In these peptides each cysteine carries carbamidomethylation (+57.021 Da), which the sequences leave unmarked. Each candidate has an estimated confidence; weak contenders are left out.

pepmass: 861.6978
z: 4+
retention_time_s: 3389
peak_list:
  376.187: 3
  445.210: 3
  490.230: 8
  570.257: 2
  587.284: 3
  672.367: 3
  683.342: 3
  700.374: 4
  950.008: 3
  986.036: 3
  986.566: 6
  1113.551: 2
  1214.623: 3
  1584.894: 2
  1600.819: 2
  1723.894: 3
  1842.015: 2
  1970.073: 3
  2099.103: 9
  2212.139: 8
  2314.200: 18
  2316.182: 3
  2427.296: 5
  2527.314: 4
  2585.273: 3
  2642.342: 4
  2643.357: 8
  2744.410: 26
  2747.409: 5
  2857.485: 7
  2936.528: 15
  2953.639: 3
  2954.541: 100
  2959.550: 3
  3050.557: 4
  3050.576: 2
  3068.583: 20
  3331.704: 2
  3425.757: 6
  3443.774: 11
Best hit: LDFNPITDTLTNEAGEQIKLDEPKGFELPAK
Est. probability: 0.90
Modified residues: none; Theoretical neutral mass: 3442.7508 Da; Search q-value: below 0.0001; Measured neutral mass: 3442.762 Da
Assignments: b3 376.187 | b4 490.230 | b5-NH3 570.257 | b5 587.284 | y12^2+ 672.367 | b6-NH3 683.342 | b6 700.374 | y17^2+ 950.008 | y9 986.566 | b10-NH3 1113.551 | y14 1584.894 | y16 1842.015 | y18 1970.073 | y19 2099.103 | y21 2314.200 | y22 2427.296 | y24 2643.357 | y25 2744.410 | y26 2857.485 | y27-H2O 2936.528 | y27 2954.541 | y28-H2O 3050.576 | y28 3068.583 | precursor 3443.774

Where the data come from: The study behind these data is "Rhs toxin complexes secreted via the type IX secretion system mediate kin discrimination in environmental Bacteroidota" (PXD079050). Source species: Chryseobacterium nematophagum. Sample details: material: culture supernatant (secreted proteins); genotype: wild type; time: overnight culture; extract: TCA precipitation. Enzymatic digestion was performed using trypsin. The instrument was timsTOF HT.